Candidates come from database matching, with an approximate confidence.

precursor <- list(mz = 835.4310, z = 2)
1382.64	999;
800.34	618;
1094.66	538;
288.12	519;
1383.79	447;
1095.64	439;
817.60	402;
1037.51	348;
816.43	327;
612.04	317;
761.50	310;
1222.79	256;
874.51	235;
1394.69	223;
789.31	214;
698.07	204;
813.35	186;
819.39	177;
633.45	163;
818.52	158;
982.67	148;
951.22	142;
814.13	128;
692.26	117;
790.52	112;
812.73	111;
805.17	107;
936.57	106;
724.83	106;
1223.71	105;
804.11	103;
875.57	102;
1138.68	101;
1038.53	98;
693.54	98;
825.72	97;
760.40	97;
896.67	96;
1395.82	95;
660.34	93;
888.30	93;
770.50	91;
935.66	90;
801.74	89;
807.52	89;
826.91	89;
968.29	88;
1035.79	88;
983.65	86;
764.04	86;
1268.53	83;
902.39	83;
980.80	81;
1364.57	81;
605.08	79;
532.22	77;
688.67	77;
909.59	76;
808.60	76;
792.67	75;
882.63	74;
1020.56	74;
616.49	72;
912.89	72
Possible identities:
- (cam)-FAGDKGYLTKEDLR (fair, 70%)
- something unlisted (speculative, 30%)
Observed mass: 1668.847 Da
Peak labels: 288.12 y(2); 532.22 y(4); 605.08 a(6); 612.04 y(10)++; 616.49 b(6)-NH3; 633.45 b(6); 660.34 y(5); 698.07 y(12)++; 761.50 y(6); 874.51 y(7); 875.57 y(7) 13C; 909.59 b(8); 1020.56 y(8)-NH3; 1037.51 y(8); 1038.53 y(8) 13C; 1094.66 y(9); 1095.64 y(9) 13C; 1138.68 b(10); 1222.79 y(10); 1223.71 y(10) 13C; 1364.57 b(12)-H2O; 1382.64 b(12); 1383.79 b(12) 13C; 1394.69 y(12); 1395.82 y(12) 13C

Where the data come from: Sample origin: Canis lupus familiaris. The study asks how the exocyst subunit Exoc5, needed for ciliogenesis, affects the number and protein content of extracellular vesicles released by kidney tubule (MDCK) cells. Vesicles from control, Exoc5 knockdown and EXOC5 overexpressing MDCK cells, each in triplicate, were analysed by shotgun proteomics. The sample: strain: MDCK; material: extracellular vesicles from conditioned medium; medium: MEM with 5% exosome-depleted FBS; extract: ultracentrifugation pellet, tryptic digest. Proteins were cut into peptides with trypsin. Instrument = LTQ Orbitrap Elite. Fragment m/z values are accurate only to about 0.5.